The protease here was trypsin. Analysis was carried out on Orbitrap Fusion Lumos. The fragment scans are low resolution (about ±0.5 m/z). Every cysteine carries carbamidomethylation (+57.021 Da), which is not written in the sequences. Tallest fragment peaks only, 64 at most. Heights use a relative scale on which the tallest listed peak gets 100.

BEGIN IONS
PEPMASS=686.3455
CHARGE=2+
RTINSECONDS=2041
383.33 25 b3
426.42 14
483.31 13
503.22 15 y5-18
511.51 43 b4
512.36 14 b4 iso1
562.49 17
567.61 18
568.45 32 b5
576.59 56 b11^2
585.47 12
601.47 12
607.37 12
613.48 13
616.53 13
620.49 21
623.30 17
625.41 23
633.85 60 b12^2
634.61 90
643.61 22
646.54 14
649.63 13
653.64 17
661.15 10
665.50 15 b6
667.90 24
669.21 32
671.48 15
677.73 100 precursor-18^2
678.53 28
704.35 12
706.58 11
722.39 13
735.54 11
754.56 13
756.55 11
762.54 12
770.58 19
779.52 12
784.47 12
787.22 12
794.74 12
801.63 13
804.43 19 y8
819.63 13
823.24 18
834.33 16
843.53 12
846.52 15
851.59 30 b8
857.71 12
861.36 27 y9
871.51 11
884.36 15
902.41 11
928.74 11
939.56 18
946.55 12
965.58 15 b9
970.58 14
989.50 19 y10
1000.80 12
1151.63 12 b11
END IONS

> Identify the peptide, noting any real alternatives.
RLIKGPGENGEDS (confidence 99%)

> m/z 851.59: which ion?
m/z 851.59 is b8: the first 8 residues (RLIKGPGE), charge 1+.

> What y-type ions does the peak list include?
y8, y9 and y10.

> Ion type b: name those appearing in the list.
b3, b4, b5, b6, b8, b9, b11 and b12.